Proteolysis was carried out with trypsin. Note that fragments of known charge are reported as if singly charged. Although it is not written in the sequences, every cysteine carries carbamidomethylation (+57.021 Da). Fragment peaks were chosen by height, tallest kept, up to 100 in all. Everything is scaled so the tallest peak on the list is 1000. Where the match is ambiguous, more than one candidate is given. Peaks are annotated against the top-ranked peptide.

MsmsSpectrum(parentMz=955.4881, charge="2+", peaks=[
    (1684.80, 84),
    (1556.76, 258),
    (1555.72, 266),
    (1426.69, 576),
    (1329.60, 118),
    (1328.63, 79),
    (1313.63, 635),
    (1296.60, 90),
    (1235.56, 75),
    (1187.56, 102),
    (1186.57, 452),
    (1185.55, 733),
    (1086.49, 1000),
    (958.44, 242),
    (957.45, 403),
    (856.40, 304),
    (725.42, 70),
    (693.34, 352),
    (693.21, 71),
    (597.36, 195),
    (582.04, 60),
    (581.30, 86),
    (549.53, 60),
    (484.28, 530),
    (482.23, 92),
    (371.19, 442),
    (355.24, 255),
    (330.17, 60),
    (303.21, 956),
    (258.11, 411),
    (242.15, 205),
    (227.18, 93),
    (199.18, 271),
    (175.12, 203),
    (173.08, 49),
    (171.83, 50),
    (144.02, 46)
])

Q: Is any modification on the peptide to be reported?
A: None.

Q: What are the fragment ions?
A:
ion	m/z
y1 +R	175.12
y2 +K	303.21
y6	693.34
y7 +Y	856.40
y8 +T	957.45
y9 +E	1086.49
y10 +V	1185.55
y11 +Q	1313.63
y12 +L	1426.69
y13 +E	1555.72
b2 +II	227.18
b3 +Q	355.24
b4 +E	484.28
b5 +L	597.36
b6 +Q	725.42
y11-17	1296.60
a2	199.18
internal-IQ	242.15
internal-QE	258.11
internal-VET	330.17
internal-IQE	371.19

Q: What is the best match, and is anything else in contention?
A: {"IIQELQVETYGSMDKR": 0.99}